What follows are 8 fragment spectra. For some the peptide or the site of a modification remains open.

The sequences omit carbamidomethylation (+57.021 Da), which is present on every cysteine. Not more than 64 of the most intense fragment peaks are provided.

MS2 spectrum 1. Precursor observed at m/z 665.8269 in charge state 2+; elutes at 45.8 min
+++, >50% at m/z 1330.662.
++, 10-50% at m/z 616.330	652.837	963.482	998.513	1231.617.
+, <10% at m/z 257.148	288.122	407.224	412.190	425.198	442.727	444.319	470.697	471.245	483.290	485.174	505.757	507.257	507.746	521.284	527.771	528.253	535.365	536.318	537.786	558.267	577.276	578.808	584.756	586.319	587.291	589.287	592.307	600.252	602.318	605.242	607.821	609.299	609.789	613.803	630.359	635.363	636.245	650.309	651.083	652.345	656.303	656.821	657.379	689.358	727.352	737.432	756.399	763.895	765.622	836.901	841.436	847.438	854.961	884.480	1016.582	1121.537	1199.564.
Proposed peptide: unidentified

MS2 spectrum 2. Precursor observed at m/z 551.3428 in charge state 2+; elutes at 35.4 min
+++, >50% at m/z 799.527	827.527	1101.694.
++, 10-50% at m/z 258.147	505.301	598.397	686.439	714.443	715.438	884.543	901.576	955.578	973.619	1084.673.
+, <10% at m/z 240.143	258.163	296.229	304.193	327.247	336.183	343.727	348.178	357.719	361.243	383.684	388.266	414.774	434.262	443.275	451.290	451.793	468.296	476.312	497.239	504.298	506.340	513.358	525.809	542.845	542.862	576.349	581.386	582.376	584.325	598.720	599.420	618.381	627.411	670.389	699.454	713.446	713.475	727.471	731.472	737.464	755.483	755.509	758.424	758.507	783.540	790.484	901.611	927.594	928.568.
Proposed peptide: SLFRPLIQK
Certainty: likely
Other possibilities: -
Fragment ions:
m/z 258.147: y2-NH3
m/z 357.719: b6^2
m/z 388.266: y3
m/z 451.290: y7^2
m/z 504.298: b4
m/z 542.845: parent-NH3^2
m/z 584.325: b5-NH3
m/z 598.397: y5
m/z 686.439: a6
m/z 714.443: b6
m/z 737.464: y6-NH3
m/z 799.527: a7
m/z 827.527: b7
m/z 884.543: y7-NH3
m/z 901.576: y7
m/z 927.594: a8
m/z 955.578: b8
m/z 1101.694: parent

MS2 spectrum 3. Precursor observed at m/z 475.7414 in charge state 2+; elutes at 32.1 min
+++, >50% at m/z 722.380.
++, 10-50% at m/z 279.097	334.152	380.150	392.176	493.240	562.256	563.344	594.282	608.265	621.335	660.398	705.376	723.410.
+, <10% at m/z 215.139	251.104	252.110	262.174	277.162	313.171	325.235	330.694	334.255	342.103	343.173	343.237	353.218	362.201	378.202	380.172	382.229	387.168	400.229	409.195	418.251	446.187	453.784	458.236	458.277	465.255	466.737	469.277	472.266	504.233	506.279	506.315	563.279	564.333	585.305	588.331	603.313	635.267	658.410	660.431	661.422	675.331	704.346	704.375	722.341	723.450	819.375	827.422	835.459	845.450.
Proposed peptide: DITMTIEK
Certainty: possible
Other possibilities: -
Fragment ions:
m/z 466.737: parent-H2O^2
m/z 562.256: b5
m/z 603.313: y5-H2O
m/z 621.335: y5
m/z 675.331: b6
m/z 704.375: y6-H2O
m/z 722.380: y6
m/z 835.459: y7

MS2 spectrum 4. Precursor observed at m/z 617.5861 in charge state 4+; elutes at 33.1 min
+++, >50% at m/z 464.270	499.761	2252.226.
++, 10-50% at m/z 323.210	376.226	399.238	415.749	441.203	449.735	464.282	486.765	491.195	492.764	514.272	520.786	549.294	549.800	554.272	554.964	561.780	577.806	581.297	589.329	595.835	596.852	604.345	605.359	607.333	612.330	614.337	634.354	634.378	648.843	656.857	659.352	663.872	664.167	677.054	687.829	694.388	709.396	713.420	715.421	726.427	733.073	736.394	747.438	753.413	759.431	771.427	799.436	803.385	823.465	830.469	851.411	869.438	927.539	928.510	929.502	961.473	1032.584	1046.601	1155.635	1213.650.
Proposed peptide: none found

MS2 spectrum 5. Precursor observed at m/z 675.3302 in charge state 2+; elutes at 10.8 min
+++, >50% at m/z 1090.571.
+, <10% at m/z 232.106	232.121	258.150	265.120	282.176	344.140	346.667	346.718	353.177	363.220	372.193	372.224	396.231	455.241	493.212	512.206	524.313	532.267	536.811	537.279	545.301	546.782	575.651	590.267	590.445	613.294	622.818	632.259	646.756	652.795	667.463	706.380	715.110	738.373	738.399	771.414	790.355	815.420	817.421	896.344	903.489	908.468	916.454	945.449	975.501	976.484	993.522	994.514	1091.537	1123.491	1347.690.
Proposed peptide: unassigned

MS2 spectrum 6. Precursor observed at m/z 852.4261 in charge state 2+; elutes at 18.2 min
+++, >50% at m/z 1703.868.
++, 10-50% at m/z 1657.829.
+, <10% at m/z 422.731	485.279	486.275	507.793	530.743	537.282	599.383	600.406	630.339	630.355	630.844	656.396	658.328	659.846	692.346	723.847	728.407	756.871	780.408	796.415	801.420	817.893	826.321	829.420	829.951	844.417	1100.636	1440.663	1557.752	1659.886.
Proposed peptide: none found

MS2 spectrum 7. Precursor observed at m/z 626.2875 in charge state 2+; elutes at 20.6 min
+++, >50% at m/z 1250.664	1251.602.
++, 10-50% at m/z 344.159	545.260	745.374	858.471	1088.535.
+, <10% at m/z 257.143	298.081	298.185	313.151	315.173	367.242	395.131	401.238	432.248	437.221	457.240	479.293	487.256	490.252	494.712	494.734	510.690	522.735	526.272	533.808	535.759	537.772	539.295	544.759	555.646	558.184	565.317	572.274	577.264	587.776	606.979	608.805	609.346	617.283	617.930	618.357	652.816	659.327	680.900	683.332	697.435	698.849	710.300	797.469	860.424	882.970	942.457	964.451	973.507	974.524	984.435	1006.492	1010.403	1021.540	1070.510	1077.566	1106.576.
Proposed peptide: unknown

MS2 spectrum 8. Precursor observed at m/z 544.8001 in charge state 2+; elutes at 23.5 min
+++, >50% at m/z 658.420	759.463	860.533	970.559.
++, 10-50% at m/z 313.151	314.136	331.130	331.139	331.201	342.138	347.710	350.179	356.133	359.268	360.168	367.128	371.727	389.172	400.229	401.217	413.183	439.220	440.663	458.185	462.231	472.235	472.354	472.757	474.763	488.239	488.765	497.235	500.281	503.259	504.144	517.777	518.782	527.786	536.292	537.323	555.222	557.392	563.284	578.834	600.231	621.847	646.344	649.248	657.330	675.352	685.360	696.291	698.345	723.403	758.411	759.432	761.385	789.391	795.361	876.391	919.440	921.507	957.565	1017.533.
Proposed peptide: NNTTGEIVIK
Certainty: possible
Other possibilities: -
Fragment ions:
m/z 359.268: y3
m/z 371.727: y7-NH3^2
m/z 413.183: b4-H2O
m/z 472.354: y4
m/z 536.292: parent-NH3^2
m/z 600.231: b6-NH3
m/z 658.420: y6
m/z 759.463: y7

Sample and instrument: Species of origin: Arabidopsis thaliana. The study seeks proteins that interact with the kinase BSK1 in Arabidopsis. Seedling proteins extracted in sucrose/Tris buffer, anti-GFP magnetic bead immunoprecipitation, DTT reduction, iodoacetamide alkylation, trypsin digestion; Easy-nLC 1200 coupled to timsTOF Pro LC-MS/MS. Proteins were proteolysed with trypsin. The measurements used timsTOF Pro as the mass spectrometer and CID for fragmentation.